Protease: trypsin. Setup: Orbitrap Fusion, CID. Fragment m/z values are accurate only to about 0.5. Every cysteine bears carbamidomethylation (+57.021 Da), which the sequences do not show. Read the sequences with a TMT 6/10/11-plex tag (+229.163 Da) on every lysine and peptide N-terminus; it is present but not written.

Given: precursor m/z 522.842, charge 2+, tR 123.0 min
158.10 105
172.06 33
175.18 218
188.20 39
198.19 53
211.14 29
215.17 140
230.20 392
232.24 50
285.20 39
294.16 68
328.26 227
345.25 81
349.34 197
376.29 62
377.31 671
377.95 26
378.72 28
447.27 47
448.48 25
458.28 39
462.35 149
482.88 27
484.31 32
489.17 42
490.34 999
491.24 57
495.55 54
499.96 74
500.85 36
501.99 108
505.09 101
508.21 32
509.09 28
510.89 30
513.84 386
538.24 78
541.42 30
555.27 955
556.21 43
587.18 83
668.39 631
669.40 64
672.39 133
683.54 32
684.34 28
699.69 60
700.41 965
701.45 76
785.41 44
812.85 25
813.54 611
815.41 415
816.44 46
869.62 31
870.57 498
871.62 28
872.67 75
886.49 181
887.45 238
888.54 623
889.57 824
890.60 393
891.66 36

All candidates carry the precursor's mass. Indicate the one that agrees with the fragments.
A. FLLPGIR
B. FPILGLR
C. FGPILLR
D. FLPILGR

D
Matched b and y ions stand at 8 for A, 8 for B, 4 for C and 12 for D.

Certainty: high, 99%
Fragment annotation:
158.10 → y1-NH3+
175.18 → y1+
215.17 → y2-NH3+
232.24 → y2+
328.26 → y3-NH3+
345.25 → y3+
349.34 → a1+
377.31 → b1+
458.28 → y4+
462.35 → a2+
490.34 → b2+
491.24 → b2+ M+1
513.84 → precursor-H2O++
538.24 → y5-NH3+
555.27 → y5+
556.21 → y5+ M+1
587.18 → b3+
668.39 → y6+
669.40 → y6+ M+1
672.39 → a4+
700.41 → b4+
701.45 → b4+ M+1
813.54 → b5+
870.57 → b6+
871.62 → b6+ M+1